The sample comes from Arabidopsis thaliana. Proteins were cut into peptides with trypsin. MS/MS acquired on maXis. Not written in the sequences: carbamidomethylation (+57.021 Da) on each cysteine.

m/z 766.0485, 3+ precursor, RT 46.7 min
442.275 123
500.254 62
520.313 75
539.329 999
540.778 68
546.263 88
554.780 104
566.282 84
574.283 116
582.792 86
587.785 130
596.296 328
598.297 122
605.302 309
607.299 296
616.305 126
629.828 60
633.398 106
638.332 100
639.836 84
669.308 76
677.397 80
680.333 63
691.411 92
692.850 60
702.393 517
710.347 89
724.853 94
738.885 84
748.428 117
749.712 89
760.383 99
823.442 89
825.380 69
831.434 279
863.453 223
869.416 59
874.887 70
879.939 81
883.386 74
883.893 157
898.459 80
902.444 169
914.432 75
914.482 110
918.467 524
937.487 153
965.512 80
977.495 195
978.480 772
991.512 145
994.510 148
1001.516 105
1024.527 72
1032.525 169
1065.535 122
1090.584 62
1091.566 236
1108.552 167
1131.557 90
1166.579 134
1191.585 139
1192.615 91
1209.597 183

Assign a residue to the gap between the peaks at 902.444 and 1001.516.
Observed 99.072, residue mass 99.068, matched to valine (V).

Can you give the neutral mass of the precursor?
Mass (neutral) 2295.124 Da, computed as (m/z − 1.00728) × 3.

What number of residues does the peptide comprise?
Length: 20 residues.

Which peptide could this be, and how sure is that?
MTPTKPM[+15.9949]VVETFSEYPPLGR
Conf.: 95%

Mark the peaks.
ion	m/z
y4	442.275
y5	539.329
b11-H2O 2+	607.299
b11 2+	616.305
b6-H2O	638.332
y6	702.393
y7	831.434
b8	902.444
y8	918.467
b9	1001.516
y18 2+	1032.525
y9	1065.535
y10	1166.579

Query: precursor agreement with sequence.
Compared with the calculated m/z (766.0499), the error amounts to -1.9 ppm.

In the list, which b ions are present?
b8, b9 and b11.

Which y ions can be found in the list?
y4, y5, y6, y7, y8, y9, y10 and y18.

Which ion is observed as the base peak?
Peak m/z 539.329 -> y5: the last 5 residues (PPLGR), charge 1+.